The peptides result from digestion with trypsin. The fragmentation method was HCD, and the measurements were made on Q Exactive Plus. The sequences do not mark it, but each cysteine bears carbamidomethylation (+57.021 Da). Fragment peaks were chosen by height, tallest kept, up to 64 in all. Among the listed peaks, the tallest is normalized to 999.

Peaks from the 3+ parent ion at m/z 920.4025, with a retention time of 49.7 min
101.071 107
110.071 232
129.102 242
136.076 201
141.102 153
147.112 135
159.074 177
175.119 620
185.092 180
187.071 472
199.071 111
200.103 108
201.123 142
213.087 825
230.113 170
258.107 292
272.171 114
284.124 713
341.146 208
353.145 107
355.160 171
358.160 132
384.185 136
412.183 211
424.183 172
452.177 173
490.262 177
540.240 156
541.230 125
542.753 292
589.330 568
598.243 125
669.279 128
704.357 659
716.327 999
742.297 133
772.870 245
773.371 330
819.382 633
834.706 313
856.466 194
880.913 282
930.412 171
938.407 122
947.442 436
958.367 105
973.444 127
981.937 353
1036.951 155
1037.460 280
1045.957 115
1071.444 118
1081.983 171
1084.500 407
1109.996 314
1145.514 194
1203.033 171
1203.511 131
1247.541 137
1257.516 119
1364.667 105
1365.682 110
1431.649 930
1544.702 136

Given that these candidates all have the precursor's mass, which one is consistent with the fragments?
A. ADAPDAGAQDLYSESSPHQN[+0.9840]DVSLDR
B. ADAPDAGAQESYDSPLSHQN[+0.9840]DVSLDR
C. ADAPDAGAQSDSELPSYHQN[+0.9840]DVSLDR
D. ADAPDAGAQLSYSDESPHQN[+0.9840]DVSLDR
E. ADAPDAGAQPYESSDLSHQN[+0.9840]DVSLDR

Option C. The matched b and y ions number 19 for A, 19 for B, 23 for C, 20 for D and 19 for E.

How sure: 99%
Assigned peaks: 716.327 -> y12++; 1431.649 -> y12; 213.087 -> internal PD; 284.124 -> internal DAP; 704.357 -> y6; 819.382 -> y7; 175.119 -> y1; 589.330 -> y5; 187.071 -> b2; 947.442 -> y8; 1084.500 -> y9; 981.937 -> y17++; 773.371 -> y13++ iso1; 1109.996 -> y20++; 834.706 -> y23+++; 542.753 -> y9++; 258.107 -> b3; 880.913 -> y15++; 1037.460 -> y18-NH3++; 772.870 -> y13++; 110.071 -> imm H; 412.183 -> internal PDAGA; 341.146 -> internal PDAG; 136.076 -> imm Y; 1145.514 -> y21++; 185.092 -> internal PS; 159.074 -> a2; 490.262 -> y4; 452.177 -> b5-H2O; 355.160 -> b4; 930.412 -> y8-NH3; 1203.033 -> y22++; 230.113 -> a3; 540.240 -> internal PDAGAQ; 1036.951 -> y18-H2O++; 201.123 -> internal SL; 669.279 -> b8; 598.243 -> b7; 541.230 -> b6; 1045.957 -> y18++; 200.103 -> internal AQ; 101.071 -> imm Q